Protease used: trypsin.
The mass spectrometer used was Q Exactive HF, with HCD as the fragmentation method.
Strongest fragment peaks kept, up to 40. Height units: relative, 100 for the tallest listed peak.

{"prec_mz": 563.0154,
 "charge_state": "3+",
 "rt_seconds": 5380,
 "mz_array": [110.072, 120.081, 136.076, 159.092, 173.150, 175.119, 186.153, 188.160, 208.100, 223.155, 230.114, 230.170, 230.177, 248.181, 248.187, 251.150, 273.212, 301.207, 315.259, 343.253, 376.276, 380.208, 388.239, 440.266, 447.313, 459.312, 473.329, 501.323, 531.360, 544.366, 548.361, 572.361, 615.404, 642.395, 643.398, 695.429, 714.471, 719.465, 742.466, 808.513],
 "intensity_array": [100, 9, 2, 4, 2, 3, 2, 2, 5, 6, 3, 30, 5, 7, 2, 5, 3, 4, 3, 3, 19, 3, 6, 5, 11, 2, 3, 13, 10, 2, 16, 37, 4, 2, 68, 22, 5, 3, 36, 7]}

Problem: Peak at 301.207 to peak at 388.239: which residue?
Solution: The spacing comes out at 87.032. That corresponds to serine (S), residue mass 87.032.

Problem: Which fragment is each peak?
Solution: 110.072 [H immonium]; 120.081 [F immonium]; 223.155 [int. HL-CO]; 230.170 [whole tag]; 251.150 [int. HL]; 273.212 [a1]; 301.207 [b1]; 376.276 [y1]; 388.239 [b2]; 440.266 [b7++]; 447.313 [y2]; 473.329 [a3]; 501.323 [b3]; 544.366 [a4]; 548.361 [y3]; 572.361 [b4]; 615.404 [a5]; 643.398 [b5]; 695.429 [y4]; 714.471 [a6]; 742.466 [b6]; 808.513 [y5]

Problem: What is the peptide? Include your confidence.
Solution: (tmt)-ASLAAVHLFTAK(tmt) (0.99)

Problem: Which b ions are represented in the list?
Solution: b1, b2, b3, b4, b5, b6 and b7.

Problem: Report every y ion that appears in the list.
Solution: y1, y2, y3, y4 and y5.

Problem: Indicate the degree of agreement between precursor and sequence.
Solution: Against the calculated m/z of 563.0151, the error is +0.6 ppm.

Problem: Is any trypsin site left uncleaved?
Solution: No, none.